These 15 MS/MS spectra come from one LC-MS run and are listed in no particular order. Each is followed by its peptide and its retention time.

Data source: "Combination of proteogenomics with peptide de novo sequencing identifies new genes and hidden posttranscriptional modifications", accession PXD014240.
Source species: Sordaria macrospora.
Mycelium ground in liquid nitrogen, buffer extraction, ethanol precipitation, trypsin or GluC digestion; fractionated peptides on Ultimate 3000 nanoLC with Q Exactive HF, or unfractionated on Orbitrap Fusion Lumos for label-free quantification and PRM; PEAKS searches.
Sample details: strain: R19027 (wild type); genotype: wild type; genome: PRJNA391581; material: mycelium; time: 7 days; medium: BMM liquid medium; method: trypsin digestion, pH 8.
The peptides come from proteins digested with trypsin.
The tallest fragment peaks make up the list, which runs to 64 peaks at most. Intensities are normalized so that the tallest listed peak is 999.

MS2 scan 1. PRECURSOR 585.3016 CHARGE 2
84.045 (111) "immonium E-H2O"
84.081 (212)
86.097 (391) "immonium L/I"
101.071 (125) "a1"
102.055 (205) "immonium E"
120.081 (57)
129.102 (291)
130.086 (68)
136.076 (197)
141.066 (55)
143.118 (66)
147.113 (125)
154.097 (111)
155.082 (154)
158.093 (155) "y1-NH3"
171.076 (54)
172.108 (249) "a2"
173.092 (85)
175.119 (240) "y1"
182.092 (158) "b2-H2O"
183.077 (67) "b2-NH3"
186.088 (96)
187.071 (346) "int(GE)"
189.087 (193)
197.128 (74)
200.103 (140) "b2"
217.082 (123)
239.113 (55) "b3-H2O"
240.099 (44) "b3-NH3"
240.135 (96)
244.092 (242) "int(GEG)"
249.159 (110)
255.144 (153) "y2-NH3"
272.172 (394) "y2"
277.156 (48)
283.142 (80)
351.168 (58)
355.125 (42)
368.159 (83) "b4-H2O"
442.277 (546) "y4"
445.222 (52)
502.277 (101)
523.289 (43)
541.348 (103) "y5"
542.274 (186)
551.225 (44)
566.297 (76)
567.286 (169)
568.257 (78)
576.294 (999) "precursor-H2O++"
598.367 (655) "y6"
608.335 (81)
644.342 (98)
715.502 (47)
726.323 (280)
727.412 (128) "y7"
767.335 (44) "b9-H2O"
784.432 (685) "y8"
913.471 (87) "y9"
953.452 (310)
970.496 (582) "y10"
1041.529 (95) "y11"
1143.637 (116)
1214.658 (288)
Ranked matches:
#1 QAGEGEGVGLPR | 99%
tR = 23.8 min

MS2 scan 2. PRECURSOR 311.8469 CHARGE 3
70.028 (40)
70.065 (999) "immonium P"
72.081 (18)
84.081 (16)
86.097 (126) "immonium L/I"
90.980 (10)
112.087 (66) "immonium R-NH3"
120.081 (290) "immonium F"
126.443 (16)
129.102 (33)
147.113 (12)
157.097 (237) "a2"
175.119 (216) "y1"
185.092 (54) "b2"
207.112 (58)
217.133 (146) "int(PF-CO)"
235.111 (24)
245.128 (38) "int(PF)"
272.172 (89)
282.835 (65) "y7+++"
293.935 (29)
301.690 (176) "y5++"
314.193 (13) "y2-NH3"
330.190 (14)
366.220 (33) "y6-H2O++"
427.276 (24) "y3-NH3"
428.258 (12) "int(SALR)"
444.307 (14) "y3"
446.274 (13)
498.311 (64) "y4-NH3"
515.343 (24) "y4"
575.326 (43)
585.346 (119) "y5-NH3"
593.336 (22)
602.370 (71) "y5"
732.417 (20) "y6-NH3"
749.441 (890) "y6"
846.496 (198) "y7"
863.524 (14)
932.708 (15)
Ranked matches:
#1 SPFSALRR | 99%
tR = 17.7 min

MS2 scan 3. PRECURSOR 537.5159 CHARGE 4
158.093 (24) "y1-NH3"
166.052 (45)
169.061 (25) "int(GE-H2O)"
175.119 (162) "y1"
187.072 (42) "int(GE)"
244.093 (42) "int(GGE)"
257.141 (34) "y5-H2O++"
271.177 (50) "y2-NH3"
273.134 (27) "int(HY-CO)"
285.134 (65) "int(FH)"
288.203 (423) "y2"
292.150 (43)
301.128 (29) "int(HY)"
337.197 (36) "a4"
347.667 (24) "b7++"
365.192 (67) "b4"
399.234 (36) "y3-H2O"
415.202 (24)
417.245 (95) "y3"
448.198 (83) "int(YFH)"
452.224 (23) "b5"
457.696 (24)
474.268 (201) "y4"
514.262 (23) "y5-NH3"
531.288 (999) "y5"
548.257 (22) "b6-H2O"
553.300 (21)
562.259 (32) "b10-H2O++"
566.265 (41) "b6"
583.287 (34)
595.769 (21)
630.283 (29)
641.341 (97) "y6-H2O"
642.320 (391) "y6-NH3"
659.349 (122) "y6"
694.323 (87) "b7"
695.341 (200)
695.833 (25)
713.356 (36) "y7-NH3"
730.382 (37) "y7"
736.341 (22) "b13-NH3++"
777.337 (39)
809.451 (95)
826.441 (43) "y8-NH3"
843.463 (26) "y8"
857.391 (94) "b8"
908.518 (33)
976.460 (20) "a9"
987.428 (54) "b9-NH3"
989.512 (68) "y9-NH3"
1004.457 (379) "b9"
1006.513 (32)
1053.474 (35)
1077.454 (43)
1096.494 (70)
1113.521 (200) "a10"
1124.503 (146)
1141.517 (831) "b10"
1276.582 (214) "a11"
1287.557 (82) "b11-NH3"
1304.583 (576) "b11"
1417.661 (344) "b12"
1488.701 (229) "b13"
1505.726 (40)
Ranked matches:
#1 AGVHSNQYFHYLAQGGEIR | 99%
tR = 39.6 min

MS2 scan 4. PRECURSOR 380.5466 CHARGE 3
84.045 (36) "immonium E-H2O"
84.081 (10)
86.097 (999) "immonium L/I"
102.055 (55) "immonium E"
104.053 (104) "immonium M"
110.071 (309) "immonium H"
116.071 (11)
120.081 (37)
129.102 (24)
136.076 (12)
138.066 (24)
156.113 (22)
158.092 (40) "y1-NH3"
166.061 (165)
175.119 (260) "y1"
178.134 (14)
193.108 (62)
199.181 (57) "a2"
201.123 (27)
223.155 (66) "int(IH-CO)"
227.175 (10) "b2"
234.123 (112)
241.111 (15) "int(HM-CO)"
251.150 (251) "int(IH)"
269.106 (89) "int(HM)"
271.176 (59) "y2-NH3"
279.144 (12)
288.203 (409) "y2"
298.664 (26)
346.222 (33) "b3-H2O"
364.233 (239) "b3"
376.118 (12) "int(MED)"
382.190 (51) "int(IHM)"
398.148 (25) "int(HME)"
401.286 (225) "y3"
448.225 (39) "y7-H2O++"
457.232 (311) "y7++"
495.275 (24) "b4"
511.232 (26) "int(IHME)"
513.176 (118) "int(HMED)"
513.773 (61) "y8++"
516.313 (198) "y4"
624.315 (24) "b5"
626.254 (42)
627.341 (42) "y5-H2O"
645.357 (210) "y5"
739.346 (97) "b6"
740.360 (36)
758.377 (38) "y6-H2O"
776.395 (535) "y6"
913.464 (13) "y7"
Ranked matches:
#1 LIHMEDILR | 99%
tR = 48.1 min

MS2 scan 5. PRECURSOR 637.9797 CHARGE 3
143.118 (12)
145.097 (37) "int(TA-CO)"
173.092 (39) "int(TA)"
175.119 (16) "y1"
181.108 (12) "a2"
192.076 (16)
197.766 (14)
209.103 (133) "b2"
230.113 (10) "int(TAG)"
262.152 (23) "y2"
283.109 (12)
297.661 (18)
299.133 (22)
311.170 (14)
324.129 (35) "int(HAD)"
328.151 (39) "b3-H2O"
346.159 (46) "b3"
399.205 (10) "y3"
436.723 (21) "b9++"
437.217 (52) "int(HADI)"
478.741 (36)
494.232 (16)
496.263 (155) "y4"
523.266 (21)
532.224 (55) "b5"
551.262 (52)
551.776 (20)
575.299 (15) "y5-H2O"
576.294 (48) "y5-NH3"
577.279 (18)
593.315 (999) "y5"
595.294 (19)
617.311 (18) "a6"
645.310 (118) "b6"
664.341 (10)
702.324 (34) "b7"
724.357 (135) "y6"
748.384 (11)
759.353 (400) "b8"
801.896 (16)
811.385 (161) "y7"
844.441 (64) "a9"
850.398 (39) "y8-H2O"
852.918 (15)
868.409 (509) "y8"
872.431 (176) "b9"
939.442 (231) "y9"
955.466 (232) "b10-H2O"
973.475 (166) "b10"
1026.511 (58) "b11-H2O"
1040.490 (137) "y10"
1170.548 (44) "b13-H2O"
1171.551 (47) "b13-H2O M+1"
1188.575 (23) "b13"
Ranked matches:
#1 AHHADIGGITAGSMPPHSR | 99%
tR = 18.7 min

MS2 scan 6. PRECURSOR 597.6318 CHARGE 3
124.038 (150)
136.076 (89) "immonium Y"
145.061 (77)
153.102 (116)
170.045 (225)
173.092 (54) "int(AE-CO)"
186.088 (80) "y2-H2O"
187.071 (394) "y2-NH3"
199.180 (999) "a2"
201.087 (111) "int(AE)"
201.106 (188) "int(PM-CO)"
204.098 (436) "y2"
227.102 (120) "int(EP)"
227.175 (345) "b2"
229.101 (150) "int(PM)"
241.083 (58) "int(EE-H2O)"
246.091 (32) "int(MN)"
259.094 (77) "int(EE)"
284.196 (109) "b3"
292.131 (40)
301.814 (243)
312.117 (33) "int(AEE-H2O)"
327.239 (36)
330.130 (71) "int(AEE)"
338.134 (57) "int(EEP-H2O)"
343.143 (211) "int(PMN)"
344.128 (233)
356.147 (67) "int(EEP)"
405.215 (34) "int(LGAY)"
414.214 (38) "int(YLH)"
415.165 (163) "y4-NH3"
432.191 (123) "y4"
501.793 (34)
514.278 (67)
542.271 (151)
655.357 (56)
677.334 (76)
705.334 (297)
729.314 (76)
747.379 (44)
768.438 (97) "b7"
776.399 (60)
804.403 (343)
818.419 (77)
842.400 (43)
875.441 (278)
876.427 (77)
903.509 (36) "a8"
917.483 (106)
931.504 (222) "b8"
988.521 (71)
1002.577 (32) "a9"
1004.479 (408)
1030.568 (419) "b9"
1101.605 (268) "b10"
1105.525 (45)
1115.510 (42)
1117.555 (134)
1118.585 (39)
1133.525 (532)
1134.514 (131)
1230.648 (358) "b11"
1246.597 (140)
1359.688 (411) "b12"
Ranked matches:
#1 LLGAYLHYVAEEPMNA | 99%
tR = 71.1 min

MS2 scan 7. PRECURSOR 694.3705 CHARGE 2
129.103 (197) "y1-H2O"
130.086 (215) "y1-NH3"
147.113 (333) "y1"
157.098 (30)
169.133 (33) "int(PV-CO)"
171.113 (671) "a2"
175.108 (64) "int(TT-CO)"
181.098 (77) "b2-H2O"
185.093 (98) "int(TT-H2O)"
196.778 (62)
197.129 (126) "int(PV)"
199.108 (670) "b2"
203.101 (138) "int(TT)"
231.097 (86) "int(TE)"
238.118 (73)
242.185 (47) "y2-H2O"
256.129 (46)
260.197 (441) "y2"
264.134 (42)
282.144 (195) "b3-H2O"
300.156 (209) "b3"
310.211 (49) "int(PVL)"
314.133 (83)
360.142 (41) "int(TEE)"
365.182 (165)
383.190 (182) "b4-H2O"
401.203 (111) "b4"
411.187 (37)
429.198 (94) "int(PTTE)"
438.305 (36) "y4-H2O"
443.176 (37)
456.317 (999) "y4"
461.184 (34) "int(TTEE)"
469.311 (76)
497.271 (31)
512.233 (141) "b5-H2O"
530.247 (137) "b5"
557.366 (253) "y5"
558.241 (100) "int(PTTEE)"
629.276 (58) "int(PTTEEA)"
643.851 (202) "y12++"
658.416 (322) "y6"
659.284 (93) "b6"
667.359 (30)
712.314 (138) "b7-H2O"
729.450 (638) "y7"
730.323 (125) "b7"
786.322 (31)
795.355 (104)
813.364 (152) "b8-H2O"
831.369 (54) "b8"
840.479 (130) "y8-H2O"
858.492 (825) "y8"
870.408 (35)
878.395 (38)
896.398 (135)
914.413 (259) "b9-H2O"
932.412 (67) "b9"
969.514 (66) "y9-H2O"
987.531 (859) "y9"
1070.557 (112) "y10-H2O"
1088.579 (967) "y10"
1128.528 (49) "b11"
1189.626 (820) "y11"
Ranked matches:
#1 TPTTEEATTPVLK | 99%
tR = 29.7 min

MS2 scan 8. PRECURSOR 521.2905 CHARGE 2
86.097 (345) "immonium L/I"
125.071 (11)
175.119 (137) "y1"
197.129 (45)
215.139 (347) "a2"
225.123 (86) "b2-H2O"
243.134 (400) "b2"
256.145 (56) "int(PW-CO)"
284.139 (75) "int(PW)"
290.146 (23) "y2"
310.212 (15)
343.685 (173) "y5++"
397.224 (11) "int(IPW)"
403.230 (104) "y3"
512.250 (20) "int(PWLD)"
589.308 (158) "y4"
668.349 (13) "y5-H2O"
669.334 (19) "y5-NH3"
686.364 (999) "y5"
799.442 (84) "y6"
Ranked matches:
#1 ELIPWLDR | 99%
tR = 71.2 min

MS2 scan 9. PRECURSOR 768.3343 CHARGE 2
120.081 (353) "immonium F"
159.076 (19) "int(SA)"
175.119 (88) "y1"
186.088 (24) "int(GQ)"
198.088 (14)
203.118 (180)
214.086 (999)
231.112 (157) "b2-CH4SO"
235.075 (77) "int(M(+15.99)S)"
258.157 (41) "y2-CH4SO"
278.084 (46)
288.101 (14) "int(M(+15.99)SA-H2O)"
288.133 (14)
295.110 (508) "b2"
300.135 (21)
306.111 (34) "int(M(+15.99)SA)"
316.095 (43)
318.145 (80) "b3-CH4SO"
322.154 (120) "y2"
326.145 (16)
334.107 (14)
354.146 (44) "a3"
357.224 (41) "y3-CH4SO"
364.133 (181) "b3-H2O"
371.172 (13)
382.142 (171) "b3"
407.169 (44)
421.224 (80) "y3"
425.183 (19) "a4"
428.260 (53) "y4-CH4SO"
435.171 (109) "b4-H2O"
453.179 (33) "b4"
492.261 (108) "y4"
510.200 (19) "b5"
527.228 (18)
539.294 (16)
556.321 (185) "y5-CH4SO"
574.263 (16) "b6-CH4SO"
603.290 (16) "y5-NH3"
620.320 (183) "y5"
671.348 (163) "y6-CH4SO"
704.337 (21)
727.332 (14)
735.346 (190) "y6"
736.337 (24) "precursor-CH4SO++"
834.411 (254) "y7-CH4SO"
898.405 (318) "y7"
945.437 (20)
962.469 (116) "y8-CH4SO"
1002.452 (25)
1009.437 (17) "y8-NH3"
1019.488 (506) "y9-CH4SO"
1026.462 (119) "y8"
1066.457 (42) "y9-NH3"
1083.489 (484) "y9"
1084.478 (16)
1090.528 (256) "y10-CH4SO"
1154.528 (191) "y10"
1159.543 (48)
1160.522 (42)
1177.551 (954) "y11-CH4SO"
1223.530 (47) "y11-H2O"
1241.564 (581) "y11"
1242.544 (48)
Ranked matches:
#1 FM(+15.99)SAGQYDQAVM(+15.99)R | 99%
tR = 25.9 min

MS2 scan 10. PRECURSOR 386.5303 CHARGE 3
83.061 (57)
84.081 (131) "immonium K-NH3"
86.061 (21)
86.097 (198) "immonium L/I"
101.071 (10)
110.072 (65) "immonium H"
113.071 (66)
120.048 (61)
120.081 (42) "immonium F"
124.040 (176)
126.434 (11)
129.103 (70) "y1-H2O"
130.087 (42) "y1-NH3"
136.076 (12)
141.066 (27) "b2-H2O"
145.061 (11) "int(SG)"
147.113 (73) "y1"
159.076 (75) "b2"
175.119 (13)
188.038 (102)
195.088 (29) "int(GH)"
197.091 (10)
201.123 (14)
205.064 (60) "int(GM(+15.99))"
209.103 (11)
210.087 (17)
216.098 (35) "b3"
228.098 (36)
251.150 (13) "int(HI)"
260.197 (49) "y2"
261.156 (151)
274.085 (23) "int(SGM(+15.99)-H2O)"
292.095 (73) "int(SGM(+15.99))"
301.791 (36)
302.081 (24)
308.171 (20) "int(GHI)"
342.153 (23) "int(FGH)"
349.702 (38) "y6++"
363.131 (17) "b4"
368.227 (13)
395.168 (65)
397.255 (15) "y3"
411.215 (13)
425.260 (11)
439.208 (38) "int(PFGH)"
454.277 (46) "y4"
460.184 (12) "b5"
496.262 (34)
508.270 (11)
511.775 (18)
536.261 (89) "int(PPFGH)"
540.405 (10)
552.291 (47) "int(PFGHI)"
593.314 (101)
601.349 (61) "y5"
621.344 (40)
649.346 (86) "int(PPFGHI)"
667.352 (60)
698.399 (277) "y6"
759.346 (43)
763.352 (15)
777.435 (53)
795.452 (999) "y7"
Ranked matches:
#1 ASGM(+15.99)PPFGHIK | 99%
tR = 16.8 min

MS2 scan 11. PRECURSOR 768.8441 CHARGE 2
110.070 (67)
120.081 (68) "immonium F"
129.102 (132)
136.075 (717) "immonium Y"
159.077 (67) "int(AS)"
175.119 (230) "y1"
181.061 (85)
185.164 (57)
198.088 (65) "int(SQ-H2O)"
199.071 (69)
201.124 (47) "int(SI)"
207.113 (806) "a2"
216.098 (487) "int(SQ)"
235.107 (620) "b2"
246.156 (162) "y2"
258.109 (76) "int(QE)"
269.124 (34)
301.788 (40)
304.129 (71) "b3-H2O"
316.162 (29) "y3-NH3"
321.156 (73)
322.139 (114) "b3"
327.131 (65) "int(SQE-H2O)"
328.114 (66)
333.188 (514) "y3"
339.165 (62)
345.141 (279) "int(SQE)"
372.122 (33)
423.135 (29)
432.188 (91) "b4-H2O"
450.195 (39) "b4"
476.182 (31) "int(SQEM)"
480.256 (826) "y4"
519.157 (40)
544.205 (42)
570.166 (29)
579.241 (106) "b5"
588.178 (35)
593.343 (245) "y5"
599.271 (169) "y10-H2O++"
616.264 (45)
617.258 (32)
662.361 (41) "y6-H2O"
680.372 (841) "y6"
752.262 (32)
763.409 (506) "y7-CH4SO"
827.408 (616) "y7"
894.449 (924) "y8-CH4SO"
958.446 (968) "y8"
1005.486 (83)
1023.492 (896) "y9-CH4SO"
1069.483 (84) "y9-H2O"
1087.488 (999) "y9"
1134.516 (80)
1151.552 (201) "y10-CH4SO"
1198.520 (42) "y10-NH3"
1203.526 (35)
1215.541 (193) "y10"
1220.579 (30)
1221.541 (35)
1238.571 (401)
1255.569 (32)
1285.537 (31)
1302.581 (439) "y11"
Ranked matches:
#1 YASQEMM(+15.99)SIFSAR | 99%
tR = 50.9 min

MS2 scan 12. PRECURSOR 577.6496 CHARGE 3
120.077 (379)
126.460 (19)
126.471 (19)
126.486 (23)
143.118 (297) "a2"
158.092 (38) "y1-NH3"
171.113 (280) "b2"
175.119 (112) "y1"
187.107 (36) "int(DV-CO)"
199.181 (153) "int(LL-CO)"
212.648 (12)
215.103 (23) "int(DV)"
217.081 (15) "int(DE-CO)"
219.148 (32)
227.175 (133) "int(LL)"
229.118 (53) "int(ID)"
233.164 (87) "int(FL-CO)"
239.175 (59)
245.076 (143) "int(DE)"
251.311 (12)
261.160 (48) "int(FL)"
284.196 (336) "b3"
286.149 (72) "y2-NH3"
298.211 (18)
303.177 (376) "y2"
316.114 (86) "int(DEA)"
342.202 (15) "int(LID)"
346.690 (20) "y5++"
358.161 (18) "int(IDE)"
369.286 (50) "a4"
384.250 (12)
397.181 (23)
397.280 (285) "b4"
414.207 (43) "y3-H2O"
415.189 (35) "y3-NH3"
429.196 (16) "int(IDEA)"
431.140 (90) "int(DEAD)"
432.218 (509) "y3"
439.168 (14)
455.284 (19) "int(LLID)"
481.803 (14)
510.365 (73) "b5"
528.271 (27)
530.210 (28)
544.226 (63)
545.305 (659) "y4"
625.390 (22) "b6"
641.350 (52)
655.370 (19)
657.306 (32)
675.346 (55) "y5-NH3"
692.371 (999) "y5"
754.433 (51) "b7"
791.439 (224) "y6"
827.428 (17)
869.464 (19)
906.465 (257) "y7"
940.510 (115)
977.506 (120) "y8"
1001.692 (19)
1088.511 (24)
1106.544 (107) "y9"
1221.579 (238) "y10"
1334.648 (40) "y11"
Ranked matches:
#1 AVLLIDEADVFLEQR | 99%
tR = 91.3 min

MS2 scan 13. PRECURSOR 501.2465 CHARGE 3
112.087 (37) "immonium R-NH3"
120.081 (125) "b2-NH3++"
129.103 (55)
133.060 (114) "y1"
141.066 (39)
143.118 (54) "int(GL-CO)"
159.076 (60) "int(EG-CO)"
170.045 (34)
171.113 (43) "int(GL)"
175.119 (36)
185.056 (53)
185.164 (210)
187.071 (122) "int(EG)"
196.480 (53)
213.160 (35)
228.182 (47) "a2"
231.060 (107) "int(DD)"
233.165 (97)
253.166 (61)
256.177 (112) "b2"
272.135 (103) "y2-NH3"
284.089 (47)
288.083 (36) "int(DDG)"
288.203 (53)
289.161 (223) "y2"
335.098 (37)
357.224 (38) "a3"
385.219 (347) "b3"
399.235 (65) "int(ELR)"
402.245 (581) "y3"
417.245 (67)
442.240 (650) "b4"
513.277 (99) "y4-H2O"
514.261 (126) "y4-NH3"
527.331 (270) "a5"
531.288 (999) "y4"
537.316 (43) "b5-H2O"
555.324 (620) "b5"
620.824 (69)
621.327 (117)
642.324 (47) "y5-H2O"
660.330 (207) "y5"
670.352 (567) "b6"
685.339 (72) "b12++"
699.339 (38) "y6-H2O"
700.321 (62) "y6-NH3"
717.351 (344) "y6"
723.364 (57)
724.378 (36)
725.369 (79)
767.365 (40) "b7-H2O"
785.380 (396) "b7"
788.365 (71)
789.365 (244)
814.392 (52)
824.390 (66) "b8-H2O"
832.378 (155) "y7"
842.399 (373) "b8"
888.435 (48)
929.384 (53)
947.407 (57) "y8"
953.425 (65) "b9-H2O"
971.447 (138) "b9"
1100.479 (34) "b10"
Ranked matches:
#1 RVEGLDDGEELRN | 99%
tR = 21.7 min

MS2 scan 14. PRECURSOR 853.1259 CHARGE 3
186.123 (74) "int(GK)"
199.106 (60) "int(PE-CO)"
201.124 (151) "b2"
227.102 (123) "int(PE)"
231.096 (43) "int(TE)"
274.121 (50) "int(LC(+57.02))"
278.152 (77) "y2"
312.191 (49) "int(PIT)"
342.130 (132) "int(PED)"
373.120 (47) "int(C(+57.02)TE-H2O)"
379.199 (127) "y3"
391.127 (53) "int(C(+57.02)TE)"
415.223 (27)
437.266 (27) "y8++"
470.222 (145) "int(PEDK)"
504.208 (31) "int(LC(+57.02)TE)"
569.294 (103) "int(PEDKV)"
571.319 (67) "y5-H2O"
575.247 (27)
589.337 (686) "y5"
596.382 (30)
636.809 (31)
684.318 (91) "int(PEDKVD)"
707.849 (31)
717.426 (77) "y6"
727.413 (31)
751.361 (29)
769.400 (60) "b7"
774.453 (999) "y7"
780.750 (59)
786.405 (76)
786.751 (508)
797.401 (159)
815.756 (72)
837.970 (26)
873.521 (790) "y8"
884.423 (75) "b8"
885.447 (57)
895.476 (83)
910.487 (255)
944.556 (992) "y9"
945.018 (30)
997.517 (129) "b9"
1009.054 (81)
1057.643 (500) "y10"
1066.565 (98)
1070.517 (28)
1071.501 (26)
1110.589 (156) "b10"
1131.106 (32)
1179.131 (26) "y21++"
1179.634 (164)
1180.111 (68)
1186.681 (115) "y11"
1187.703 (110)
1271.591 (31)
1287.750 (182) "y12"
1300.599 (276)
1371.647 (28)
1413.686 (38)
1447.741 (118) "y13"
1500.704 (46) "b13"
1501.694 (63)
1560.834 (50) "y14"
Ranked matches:
#1 LSPEDKVDILC(+57.02)TELAVGKPITMK | 99%
tR = 66.0 min

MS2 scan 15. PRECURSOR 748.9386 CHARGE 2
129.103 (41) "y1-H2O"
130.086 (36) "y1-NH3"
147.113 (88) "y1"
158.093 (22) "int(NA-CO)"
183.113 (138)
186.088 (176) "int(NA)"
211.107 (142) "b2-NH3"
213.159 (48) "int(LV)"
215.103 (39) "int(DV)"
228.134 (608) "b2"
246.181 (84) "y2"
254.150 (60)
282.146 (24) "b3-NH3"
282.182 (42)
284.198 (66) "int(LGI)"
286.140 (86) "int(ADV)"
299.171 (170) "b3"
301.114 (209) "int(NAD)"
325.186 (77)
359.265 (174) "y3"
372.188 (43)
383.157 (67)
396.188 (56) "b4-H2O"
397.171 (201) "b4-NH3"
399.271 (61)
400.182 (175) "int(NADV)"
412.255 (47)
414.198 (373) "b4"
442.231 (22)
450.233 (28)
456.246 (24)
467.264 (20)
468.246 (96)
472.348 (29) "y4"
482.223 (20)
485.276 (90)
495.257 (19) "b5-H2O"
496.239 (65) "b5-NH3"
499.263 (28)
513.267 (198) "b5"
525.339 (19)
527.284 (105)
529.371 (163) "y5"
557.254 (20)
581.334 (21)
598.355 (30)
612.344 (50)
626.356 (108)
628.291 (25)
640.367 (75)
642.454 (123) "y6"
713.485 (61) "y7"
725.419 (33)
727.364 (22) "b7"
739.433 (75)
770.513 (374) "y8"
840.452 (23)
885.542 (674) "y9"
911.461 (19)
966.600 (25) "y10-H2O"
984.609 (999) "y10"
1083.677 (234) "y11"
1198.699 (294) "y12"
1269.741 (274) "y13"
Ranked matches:
#1 LNADVVDGALGILVK | 99%
tR = 84.9 min